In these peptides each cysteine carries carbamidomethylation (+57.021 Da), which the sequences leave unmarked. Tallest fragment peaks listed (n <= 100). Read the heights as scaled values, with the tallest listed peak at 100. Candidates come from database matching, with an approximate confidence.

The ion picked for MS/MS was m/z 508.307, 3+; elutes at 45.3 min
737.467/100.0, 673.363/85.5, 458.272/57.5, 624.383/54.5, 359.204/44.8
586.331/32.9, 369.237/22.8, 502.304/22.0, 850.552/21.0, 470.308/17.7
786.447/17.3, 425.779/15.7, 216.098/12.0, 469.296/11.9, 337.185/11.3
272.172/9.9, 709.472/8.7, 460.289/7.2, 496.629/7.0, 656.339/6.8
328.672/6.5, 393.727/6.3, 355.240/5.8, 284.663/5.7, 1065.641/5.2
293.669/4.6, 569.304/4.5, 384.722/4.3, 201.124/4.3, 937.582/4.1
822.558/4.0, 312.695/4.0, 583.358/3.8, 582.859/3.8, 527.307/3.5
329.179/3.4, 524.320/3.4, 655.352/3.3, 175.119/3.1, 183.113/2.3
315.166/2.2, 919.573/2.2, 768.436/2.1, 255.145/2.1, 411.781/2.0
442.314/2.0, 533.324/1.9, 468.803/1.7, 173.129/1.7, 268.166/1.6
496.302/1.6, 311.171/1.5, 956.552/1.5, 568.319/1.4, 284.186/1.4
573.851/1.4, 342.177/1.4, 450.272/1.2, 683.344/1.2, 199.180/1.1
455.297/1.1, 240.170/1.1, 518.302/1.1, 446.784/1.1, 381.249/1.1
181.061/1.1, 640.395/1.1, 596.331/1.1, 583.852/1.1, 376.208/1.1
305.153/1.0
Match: RLSLPGLLSQVSPR
Reliability: 0.99
Mods: none; Explained intensity: 96%; Observed mass: 1521.899 Da; Order taken from the database: R1-S3
Annotated peaks:
ion	m/z
y1	175.119
y2	272.172
y3	359.204
y4	458.272
y5	586.331
y5++	293.669
y6	673.363
y6++	337.185
y7	786.447
y7++	393.727
y8++	450.272
y9	956.552
y10++	527.307
y11++	583.852
b4	470.308
b5++	284.186
b6	624.383
b6++	312.695
b7	737.467
b7++	369.237
b8	850.552
b8++	425.779
b9	937.582
b9++	469.296
b10	1065.641
b10++	533.324
b11++	582.859
y2-NH3	255.145
y3-NH3	342.177
y5-H2O	568.319
y5-NH3	569.304
y5-H2O++	284.663
y6-H2O	655.352
y6-NH3	656.339
y6-NH3++	328.672
y7-H2O	768.436
y7-H2O++	384.722
y10-H2O++	518.302
b9-H2O	919.573
b9-H2O++	460.289
b10-H2O++	524.320
b11-H2O++	573.851
a4	442.314
a7	709.472
a8	822.558
precursor-H2O+++	502.304
LS-CO internal	173.129
LS-H2O internal	183.113
LS internal	201.124
SQ internal	216.098
LPG internal	268.166
LSQ-H2O internal	311.171
SQV internal	315.166
LSQ internal	329.179
LPGL internal	381.249
b11++ isotope	583.358

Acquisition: Sample conditions: run type: standard. For these spectra the fragmentation method was HCD. Material: synthetic peptides.